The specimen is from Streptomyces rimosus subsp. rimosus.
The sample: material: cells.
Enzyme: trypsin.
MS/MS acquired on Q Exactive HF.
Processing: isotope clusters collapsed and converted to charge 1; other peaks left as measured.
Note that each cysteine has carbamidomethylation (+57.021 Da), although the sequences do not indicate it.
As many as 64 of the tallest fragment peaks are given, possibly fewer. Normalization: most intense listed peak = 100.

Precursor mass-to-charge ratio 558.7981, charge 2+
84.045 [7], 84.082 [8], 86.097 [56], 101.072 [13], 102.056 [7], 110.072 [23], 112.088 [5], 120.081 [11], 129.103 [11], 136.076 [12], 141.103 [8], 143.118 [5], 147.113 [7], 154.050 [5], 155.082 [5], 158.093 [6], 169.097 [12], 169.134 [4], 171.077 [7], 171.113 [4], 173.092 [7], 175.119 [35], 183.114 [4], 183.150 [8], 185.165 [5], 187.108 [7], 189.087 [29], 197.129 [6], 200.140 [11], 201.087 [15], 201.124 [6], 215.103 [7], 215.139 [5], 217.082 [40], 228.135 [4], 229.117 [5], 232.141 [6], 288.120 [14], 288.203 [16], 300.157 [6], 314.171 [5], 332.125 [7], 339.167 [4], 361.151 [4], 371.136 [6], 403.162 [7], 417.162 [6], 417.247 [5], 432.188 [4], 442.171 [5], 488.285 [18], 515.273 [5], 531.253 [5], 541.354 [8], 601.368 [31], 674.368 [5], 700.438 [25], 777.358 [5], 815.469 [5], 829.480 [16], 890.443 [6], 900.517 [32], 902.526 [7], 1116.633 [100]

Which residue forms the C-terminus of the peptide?
The residue is arginine (R).

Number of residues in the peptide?
It has 10 residues.

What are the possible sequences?
SEAEVLAELR
Confidence in the match: secure, 99%
Alternative assignments: none found

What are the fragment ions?
y1 +R at 175.12, y2 +L at 288.20, y3 +E at 417.25, y4 +A at 488.29, y5 +L at 601.37, y6 +V at 700.44, y7 +E at 829.48, y8 +A at 900.52, b2 +SE at 217.08, b3 +A at 288.12, b4 +E at 417.16, y1-NH3 at 158.09, a2 at 189.09, int EA-CO at 173.09, int EA at 201.09, int EV-CO at 201.12, int EV at 229.12, int AEV at 300.16, int LAE at 314.17, immonium E-H2O at 84.05, immonium L/I at 86.10, immonium E at 102.06, immonium R-NH3 at 112.09

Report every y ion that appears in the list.
y1, y2, y3, y4, y5, y6, y7 and y8.

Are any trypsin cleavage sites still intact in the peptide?
Zero.

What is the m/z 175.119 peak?
At m/z 175.119: y1, corresponding to the last residue (R), charge 1+.